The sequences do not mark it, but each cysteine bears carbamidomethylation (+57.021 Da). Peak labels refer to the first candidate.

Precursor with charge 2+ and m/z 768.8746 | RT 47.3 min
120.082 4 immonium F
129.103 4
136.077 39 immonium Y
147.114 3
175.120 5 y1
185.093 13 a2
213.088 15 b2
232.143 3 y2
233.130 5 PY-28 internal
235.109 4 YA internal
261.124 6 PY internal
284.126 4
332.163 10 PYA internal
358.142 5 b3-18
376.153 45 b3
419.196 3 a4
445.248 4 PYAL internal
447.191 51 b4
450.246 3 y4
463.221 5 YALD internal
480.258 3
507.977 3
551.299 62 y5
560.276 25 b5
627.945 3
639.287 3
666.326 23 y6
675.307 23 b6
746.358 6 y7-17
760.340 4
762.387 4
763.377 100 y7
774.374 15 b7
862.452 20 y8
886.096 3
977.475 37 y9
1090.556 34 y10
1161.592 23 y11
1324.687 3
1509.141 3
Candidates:
* DPYALDVPN(+0.98)TAFGR (confident, 99%)
Precursor mass error: +5.9 ppm; Backbone bonds with an ion: 11 of 13; Protein: Melanoma inhibitory activity protein 2 (MIA2, Q96PC5); Location: 1109-1122; Organism: Homo sapiens; Neutral mass: 1535.735 Da; Order not fixed by the main ion series: D1-P2, A11-F12

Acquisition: The sample is from Homo sapiens. Protease used: trypsin. Fragmentation = HCD.